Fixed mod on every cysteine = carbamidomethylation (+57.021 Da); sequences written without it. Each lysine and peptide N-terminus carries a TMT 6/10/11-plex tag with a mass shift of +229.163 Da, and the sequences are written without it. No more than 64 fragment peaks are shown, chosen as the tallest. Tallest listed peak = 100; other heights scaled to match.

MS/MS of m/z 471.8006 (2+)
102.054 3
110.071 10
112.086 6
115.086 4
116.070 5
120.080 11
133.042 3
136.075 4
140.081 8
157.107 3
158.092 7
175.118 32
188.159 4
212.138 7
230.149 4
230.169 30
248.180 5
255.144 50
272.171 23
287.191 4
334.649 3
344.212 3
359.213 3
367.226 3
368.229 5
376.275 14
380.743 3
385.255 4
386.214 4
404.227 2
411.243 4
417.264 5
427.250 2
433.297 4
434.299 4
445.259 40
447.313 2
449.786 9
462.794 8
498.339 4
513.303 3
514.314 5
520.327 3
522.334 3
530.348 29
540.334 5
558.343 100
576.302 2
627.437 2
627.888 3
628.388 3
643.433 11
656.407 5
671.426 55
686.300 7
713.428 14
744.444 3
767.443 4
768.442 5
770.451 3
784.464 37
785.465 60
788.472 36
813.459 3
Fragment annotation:
175.118: y1 +R
272.171: y2 +P
385.255: y3 +I
498.339: y4 +I
656.407: y6 +GT
287.191: b1 +G
344.212: b2 +G
445.259: b3 +T
558.343: b4 +I
671.426: b5 +I
157.107: y1-H2O
158.092: y1-NH3
255.144: y2-NH3
368.229: y3-NH3
427.250: b3-H2O
540.334: b4-H2O
417.264: a3
530.348: a4
643.433: a5
462.794: parent-H2O++
112.086: imm(R-NH3)
230.169: cleaved tag
Candidate sequences:
1. GGTIIPR - very strong
Calculated mass: 941.5861 Da
Precursor mass error: +0.6 ppm
Cleavages seen: 6 of 6
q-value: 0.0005
Taxon: Felis catus
Observed mass: 941.587 Da
Order not fixed by the main ion series: none

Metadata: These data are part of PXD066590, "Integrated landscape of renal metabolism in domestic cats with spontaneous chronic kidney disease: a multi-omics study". Biological source: Felis catus. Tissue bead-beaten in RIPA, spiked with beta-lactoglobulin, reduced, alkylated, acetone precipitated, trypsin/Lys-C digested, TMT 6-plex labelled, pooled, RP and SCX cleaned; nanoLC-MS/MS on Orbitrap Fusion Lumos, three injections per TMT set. Proteins were cut into peptides with trypsin. Mass spectrometer: Orbitrap Fusion Lumos.